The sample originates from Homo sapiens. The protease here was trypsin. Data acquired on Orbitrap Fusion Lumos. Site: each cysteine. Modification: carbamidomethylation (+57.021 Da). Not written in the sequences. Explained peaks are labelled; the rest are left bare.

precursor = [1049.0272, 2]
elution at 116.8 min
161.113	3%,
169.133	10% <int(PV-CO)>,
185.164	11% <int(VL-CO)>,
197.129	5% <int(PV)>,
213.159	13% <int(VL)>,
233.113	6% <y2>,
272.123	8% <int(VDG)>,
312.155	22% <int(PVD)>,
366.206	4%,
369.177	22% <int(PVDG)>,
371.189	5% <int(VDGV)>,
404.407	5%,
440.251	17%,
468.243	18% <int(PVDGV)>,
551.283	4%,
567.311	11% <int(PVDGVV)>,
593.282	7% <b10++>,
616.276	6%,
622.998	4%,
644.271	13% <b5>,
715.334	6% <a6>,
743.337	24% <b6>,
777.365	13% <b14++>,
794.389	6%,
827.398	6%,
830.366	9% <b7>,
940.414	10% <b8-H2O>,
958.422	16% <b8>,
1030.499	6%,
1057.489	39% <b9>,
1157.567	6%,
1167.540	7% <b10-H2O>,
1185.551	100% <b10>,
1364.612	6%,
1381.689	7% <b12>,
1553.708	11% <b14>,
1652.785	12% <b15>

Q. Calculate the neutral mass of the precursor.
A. 2096.040 Da, which is the difference m/z − 1.00728 multiplied by 2.

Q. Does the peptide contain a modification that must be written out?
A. No.

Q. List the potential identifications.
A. DYIDHVSQVQPVDGVVLVD [confident]

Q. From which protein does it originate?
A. S-arrestin (SAG, P10523), residues 34 to 52.

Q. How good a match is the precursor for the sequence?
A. m/z calculated: 1049.0286. Resulting error: -1.3 ppm.

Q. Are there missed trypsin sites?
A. Zero missed sites.

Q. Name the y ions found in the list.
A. y2.